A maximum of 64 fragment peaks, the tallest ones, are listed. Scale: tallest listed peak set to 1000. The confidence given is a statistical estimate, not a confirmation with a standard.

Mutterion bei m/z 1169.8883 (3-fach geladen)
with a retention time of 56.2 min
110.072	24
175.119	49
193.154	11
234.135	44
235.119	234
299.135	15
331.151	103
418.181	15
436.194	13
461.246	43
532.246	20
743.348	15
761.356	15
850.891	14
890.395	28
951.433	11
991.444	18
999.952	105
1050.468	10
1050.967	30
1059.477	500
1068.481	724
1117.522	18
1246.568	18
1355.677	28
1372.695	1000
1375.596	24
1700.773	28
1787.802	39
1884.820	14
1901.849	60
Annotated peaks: imm. H 110.072, y1 175.119, internal-HP 235.119, internal-PNS 299.135, y5²⁺ 331.151, internal-HPNS 436.194, y4 532.246, y14²⁺ 850.891, y7 890.395, y16²⁺ 951.433, y17-NH3²⁺ 991.444, y17²⁺ 999.952, y18-H2O²⁺ 1059.477, y18²⁺ 1068.481, y9 1117.522, y10 1246.568, y11 1375.596, y14 1700.773, y15 1787.802, y16-NH3 1884.820, y16 1901.849
Match: (ac)-GLLAAGFC(cam)PAVLC(cam)HPNSPLDEENLTQENQDR
Confidence: 90%
Modifications: acetylation on the N-terminus, carbamidomethylation on C8 and carbamidomethylation on C13
Calculated monoisotopic mass: 3506.6195 Da
Share of listed intensity explained: 63%
Order not fixed by the main ion series: G1-C13, P18-D20, N23-L24, T25-Q26, N28-D30

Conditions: The sample material stems from Homo sapiens. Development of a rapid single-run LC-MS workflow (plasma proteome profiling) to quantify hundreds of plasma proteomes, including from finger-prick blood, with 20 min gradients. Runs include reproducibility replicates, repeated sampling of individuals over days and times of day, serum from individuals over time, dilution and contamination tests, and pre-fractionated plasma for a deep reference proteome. Experimental condition: extract: depleted plasma, basic reversed-phase peptide fraction; fraction: 1. MS/MS fragmentation: HCD.